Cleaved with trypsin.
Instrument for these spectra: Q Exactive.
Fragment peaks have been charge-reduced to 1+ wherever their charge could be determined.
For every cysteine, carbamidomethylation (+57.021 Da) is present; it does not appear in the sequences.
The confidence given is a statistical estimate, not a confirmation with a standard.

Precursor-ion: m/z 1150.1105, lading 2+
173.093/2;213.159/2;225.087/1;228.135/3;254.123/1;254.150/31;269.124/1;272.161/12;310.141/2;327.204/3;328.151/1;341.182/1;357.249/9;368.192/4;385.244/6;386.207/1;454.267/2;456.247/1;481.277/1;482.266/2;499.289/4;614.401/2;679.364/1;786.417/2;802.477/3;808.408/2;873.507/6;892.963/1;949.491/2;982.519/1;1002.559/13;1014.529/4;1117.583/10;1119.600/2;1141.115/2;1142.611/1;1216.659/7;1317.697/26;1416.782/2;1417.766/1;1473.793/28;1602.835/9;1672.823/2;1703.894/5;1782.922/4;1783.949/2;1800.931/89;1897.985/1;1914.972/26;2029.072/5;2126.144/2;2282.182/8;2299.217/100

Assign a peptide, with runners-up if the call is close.
ATVINPTEGVTVDEASTTRPLK, near certain, 99%

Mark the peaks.
p (2299.217) | y17 (1800.931) | b3-H2O (254.150) | y14 (1473.793) | y18 (1914.972) | y12 (1317.697) | y9 (1002.559) | b3 (272.161) | y10 (1117.583) | y15 (1602.835) | y3 (357.249) | y11 (1216.659) | y8 (873.507) | b4 (385.244) | y16 (1703.894) | b5 (499.289) | y17-H2O (1782.922) | y19^2 (1014.529) | y7 (802.477) | VIN internal (327.204) | IN internal (228.135) | y13 (1416.782) | b5-NH3 (482.266) | b2 (173.093) | y18-NH3^2 (949.491) | b8-H2O (808.408) | p-H2O^2 (1141.115) | VI internal (213.159) | y5 (614.401) | PTE-H2O internal (310.141) | b5-H2O (481.277) | b10 (982.519) | PTE internal (328.151)

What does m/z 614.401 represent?
That peak, m/z 614.401, is y5: the last 5 residues (TRPLK), charge 1+.